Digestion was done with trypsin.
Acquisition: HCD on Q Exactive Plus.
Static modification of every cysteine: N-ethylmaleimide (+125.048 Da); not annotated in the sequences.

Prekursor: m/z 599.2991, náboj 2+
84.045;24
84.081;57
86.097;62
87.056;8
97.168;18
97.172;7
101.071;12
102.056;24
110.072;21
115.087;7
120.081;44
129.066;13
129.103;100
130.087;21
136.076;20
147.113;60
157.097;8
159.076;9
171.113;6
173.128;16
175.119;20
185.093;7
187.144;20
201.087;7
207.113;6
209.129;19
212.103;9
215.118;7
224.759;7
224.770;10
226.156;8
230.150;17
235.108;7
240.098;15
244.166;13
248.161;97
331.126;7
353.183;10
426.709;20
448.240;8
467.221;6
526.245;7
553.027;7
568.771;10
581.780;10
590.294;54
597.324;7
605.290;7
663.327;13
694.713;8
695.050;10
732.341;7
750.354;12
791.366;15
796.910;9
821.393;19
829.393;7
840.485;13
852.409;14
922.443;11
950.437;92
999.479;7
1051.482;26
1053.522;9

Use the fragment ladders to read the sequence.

Taking the precursor at m/z 599.2991 with its charge of 2+, we get a neutral mass of 1196.584 Da.

y series from the C-terminal end, starting value H2O + H+ (19.018):
y1 147.113: +128.095 = K
y2 248.161: +101.048 = T
y4 448.240: +200.079 = a gap, perhaps A + E
y ion 852.409: +404.169 = a gap that this step does not resolve
y ion 999.479: +147.070 = F
The gap from the last y ion to the whole peptide (MH+) is 198.11, which corresponds to a gap, perhaps P + T

b series, N-terminal residue first, counted from a proton (1.007):
b ion 663.327: +662.320 = a gap that this step does not resolve
b ion 750.354: +87.027 = S
b ion 821.393: +71.039 = A
b ion 950.437: +129.044 = E
b ion 1051.482: +101.045 = T
Going from the last b ion to the whole peptide (MH+ minus water): 128.10 = K

Between the cleavages of b 663.327 and y 852.409, by the precursor mass: 317.14 = a gap, perhaps M + W

These singly charged ions give only part of the sequence: [198.11]F[317.14]SAETK.

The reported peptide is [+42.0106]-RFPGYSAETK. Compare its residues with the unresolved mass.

198.11 Da is [+42.0106]-R, whose residues add up to 198.112.
317.14 Da is PGY, whose residues add up to 317.138.
Calculated mass 1196.583 Da; observed 1196.584 Da.

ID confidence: 0.85
Ions assigned:
  147.113 y1
  248.161 y2
  448.240 y4
  852.409 y8
  426.709 y8++
  999.479 y9
  663.327 b5
  750.354 b6
  821.393 b7
  950.437 b8
  1051.482 b9
  526.245 b9++
  129.103 y1-H2O
  130.087 y1-NH3
  230.150 y2-H2O
  732.341 b6-H2O
  922.443 a8
  590.294 prec-H2O++
  159.076 internal SA
  201.087 internal AE
  84.045 imm. E-H2O
  84.081 imm. K-NH3
  102.056 imm. E
  120.081 imm. F
  136.076 imm. Y